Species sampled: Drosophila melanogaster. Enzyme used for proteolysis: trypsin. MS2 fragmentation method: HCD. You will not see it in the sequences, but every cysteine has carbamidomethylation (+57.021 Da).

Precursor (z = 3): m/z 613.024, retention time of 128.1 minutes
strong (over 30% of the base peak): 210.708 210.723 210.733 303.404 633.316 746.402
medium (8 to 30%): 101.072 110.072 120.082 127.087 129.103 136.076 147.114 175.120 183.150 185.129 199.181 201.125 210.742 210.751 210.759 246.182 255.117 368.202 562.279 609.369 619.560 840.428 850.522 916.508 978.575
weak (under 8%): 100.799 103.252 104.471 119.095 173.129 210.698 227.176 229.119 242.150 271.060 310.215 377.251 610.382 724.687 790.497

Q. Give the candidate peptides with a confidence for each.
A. LRIPELQAGILANCLR [near certain, 99%]

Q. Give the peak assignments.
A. 175.12 (y1) | 562.28 (y4) | 633.32 (y5) | 746.40 (y6) | 916.51 (y8) | 609.37 (b5) | 850.52 (b7) | 978.58 (b9) | 127.09 (b2-NH3 2+) | 242.15 (AGI internal) | 101.07 (immonium Q)

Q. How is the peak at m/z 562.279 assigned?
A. Assignment for m/z 562.279: y4, i.e. the last 4 residues (NCLR), charge 1+.

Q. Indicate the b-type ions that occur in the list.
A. b5, b7 and b9.

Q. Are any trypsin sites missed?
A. Count: 1. Location: after R2.